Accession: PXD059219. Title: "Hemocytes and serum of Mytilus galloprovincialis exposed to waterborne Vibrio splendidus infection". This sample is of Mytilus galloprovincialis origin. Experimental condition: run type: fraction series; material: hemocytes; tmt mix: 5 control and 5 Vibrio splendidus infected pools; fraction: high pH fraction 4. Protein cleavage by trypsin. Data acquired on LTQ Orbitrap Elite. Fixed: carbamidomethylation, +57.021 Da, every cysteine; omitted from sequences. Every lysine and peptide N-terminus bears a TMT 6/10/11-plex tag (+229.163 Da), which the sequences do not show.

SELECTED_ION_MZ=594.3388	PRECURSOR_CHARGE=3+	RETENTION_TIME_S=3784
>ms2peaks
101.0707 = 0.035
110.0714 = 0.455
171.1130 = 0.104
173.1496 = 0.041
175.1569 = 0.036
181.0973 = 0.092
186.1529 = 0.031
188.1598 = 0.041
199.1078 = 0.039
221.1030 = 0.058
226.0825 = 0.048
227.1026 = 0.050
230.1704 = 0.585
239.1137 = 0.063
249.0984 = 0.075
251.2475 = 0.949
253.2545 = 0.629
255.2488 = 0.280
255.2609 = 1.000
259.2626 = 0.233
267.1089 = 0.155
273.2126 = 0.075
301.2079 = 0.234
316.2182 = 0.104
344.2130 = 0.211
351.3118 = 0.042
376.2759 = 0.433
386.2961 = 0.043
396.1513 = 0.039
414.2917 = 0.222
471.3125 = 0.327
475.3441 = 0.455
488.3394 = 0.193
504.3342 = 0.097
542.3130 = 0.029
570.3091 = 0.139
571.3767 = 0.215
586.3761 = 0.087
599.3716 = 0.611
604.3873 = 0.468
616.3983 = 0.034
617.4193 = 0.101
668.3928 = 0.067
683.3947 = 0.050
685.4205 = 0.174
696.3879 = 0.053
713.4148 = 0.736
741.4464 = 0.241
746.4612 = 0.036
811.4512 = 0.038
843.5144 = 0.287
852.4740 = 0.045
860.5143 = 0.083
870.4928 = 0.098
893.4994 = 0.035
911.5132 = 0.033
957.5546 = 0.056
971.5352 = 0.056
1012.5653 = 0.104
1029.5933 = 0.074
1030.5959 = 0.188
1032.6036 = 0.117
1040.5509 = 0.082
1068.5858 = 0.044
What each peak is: 376.28 y1; 475.34 y2; 604.39 y3; 741.45 y4; 870.49 y5; 971.54 y6; 1068.59 y7; 301.21 b1; 414.29 b2; 471.31 b3; 599.37 b4; 713.41 b5; 911.51 b7; 1040.55 b8; 586.38 y3-18; 852.47 y5-18; 696.39 b5-17; 893.50 b7-18; 273.21 a1; 386.30 a2; 571.38 a4; 685.42 a5; 1012.57 a8; 171.11 LG internal; 181.10 PT-18 internal; 199.11 PT internal; 239.11 EH-28 internal; 249.10 EH-18 internal; 267.11 EH internal; 396.15 EHE internal; 101.07 immonium Q; 110.07 immonium H; 230.17 tag ion
Suggested sequence: ALGQNPTEHEVK
How sure: 99%
Next best: none found
Modifications: only the fixed ones
Formula: C72[13C]8H131N19[15N]2O24
Calculated mass: 1779.9885 Da
Explained intensity: 55%
Backbone bonds with an ion: 11 of 11
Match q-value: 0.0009
From protein: Sulfhydryl light chain (MGAL_10B060016, A0A8B6FY03)
Residues: 39-50
Protein's organism: Mytilus galloprovincialis
Observed mass: 1779.995 Da